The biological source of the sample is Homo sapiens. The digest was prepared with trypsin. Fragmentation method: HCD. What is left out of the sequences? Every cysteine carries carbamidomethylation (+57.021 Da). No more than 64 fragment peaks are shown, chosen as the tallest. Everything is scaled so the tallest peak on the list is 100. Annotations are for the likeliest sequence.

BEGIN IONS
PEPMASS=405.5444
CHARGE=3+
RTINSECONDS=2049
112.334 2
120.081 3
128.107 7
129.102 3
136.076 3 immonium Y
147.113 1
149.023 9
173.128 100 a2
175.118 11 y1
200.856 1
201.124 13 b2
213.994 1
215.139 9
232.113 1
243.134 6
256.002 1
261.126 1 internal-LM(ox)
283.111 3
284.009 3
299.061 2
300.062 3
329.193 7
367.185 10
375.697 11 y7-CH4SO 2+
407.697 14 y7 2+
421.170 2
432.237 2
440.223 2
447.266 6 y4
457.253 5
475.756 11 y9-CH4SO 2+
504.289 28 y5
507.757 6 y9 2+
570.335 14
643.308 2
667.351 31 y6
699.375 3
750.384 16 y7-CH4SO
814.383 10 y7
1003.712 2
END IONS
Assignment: SISLM(ox)YGGSKR
Confidence in the match: 0.99
Formula: C51H87N15O17S; Explained intensity: 72%; Protein match: Src-like-adapter (SLA, Q13239); Location: 253-263; Taxon: Homo sapiens; Order not shown by the fragments: S1-I2, S3-L4, G8-K10